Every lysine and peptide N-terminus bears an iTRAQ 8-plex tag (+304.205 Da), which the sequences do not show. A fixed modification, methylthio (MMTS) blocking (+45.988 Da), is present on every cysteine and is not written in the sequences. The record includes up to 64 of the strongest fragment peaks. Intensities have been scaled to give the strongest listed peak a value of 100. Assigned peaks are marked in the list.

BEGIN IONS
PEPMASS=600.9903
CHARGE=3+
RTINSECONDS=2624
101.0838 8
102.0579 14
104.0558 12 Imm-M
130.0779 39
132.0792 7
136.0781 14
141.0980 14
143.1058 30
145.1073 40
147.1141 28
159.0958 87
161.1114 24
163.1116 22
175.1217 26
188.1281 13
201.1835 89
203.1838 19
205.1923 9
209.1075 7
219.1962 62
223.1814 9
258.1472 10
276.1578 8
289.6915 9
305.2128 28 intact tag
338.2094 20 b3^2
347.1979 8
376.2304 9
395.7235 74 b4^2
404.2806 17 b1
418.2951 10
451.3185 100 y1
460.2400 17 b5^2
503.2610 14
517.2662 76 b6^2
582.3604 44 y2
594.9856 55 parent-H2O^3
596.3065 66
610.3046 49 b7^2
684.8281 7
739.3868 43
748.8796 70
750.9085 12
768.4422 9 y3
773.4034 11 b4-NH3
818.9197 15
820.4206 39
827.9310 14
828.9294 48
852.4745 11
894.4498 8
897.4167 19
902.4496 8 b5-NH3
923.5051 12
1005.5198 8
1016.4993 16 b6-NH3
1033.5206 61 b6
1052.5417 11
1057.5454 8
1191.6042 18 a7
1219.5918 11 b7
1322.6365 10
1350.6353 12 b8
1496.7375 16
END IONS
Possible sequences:
* VRDDENWMK, secure
Chemical formula: C64[13C]14H125N21[15N]2O23S
Monoisotopic mass: 1799.9450 Da
Precursor mass error: +2.3 ppm
Bonds covered: 7 of 8
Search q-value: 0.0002
Neutral mass: 1799.949 Da
Order taken from the database: R2-D3

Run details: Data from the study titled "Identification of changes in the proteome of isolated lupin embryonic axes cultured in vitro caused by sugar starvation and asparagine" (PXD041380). Species in the dataset: Lupinus albus and Lupinus mutabilis. Sample conditions: material: embryonic axes; time: 96 h in vitro culture; medium: Heller medium. Digestion was done with trypsin. Instrument for these spectra: Q Exactive.